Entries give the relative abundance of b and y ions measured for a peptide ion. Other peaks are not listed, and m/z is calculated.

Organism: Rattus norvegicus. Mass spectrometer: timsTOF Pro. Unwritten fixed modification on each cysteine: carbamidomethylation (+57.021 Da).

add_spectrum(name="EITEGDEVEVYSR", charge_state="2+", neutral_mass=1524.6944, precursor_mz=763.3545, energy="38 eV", data=[(425.2143, 1000, "y3+"), (243.1339, 848, "b2+"), (524.2827, 682, "y4+"), (881.4363, 623, "y7+"), (344.1816, 569, "b3+"), (653.3253, 563, "y5+"), (262.1510, 517, "y2+"), (645.2726, 490, "b6+"), (1053.4847, 417, "y9+"), (752.3937, 384, "y6+"), (873.3836, 344, "b8+"), (996.4633, 338, "y8+"), (1283.5750, 298, "y11+"), (1182.5273, 238, "y10+"), (473.2242, 60, "b4+")])

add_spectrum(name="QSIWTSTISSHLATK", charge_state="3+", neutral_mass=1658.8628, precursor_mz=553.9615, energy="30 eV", data=[(743.4046, 1000, "y7+"), (666.3513, 552, "y12++"), (522.7878, 516, "y10++"), (569.3406, 304, "y5+"), (656.3726, 288, "y6+"), (1044.5684, 236, "y10+"), (428.7480, 230, "y8++"), (372.2060, 215, "y7++"), (766.4094, 209, "y14++"), (319.1976, 207, "y3+"), (329.1819, 181, "b3+"), (573.3117, 175, "y11++"), (957.5364, 175, "y9+"), (432.2816, 173, "y4+"), (856.4887, 167, "y8+"), (804.3887, 139, "b7+"), (515.2612, 126, "b4+"), (1145.6161, 123, "y11+"), (722.8934, 113, "y13++"), (757.3859, 113, "b14++"), (616.3090, 55, "b5+"), (703.3409, 24, "b6+")])

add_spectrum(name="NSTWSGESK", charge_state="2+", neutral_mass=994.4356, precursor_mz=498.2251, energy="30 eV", data=[(507.2409, 1000, "y5+"), (693.3203, 662, "y6+"), (420.2089, 591, "y4+"), (234.1448, 314, "y2+"), (303.1299, 277, "b3+"), (881.4000, 258, "y8+"), (794.3679, 202, "y7+")])

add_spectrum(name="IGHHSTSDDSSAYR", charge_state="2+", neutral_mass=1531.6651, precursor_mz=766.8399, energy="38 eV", data=[(308.1717, 1000, "b3+"), (445.2306, 590, "b4+"), (1225.5079, 556, "y11+"), (813.3373, 521, "y7+"), (532.2626, 487, "b5+"), (900.3694, 470, "y8+"), (1088.4491, 436, "y10+"), (496.2514, 410, "y4+"), (950.3962, 402, "b9+"), (583.2834, 367, "y5+"), (1001.4171, 359, "y9+"), (698.3104, 162, "y6+")])

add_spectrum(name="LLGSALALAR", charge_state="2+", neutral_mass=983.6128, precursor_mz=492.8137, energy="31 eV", data=[(758.4519, 1000, "y8+"), (701.4304, 566, "y7+"), (871.5359, 438, "y9+"), (430.2773, 401, "y4+"), (359.2401, 351, "y3+"), (442.2660, 326, "b5+"), (614.3984, 161, "y6+"), (543.3613, 141, "y5+")])

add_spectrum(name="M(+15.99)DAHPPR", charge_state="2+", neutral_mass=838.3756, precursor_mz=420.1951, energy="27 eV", data=[(369.2245, 1000, "y3+"), (334.1067, 922, "b3+"), (471.1656, 734, "b4+"), (506.2834, 586, "y4+"), (692.3475, 492, "y6+"), (577.3205, 438, "y5+")])

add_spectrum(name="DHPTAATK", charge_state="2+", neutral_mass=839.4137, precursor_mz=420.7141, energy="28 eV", data=[(588.3351, 1000, "y6+"), (248.1605, 596, "y2+"), (522.2307, 409, "b5+"), (451.1936, 394, "b4+"), (593.2678, 384, "b6+"), (253.0931, 379, "b2+"), (390.2347, 360, "y4+"), (725.3940, 241, "y7+"), (350.1459, 236, "b3+"), (694.3155, 202, "b7+"), (491.2824, 167, "y5+")])

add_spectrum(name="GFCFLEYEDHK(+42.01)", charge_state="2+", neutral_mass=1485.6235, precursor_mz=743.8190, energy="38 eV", data=[(733.3151, 1000, "y5+"), (441.2092, 942, "y3+"), (862.3577, 785, "y6+"), (975.4418, 639, "y7+"), (1122.5103, 613, "y8+"), (512.1962, 534, "b4+"), (570.2518, 435, "y4+"), (205.0972, 403, "b2+"), (754.3229, 309, "b6+"), (365.1278, 304, "b3+"), (326.1823, 262, "y2+"), (1046.4288, 215, "b8+"), (1282.5409, 131, "y9+")])

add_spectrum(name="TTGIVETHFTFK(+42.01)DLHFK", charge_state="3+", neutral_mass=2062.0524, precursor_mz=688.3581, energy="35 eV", data=[(930.9858, 1000, "y15++"), (829.4567, 540, "y6+"), (681.3537, 414, "y10++"), (731.8775, 414, "y11++"), (845.9330, 389, "y13++"), (796.3988, 376, "y12++"), (294.1812, 372, "y2+"), (373.2082, 347, "b4+"), (431.2401, 339, "y3+"), (902.4750, 326, "y14++"), (760.3750, 310, "b13++"), (976.5251, 297, "y7+"), (544.3242, 268, "y4+"), (885.4465, 268, "b15++"), (1077.5728, 268, "y8+"), (702.3668, 247, "b7+"), (981.5096, 247, "y16++"), (260.1241, 234, "b3+"), (986.4942, 197, "b9+"), (1087.5419, 180, "b10+"), (1361.7001, 180, "y10+"), (839.4258, 117, "b8+"), (1224.6411, 92, "y9+")])